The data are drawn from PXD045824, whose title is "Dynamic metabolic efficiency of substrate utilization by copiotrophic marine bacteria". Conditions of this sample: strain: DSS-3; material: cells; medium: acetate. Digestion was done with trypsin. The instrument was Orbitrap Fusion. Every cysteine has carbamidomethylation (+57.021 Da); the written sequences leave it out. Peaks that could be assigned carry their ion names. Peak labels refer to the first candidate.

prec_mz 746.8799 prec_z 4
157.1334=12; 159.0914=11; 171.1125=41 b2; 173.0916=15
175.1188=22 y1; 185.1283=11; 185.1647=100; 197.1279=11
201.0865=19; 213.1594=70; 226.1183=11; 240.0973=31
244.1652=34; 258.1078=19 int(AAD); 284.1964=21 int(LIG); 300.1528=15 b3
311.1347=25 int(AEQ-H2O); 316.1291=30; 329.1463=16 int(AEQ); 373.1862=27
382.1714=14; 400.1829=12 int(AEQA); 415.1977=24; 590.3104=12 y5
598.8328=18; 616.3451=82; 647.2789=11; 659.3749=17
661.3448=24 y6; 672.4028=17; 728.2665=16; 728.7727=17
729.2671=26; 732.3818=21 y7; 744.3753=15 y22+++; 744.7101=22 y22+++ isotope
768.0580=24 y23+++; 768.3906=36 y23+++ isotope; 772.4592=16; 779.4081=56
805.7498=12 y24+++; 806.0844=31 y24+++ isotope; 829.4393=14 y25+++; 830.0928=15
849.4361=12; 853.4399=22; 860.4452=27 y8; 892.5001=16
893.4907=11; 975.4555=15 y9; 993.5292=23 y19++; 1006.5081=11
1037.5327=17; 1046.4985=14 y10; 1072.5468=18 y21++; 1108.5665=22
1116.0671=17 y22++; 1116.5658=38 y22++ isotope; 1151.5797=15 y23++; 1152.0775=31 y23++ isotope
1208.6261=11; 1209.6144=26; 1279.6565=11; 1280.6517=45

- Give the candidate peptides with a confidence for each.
  - VAEQAALASASLIGRGDEKAADQAAVNAMR (confidence 0.90)

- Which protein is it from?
  Fructose-1,6-bisphosphatase (glpX, Q5LSN4, Ruegeria pomeroyi), residues 16 to 45.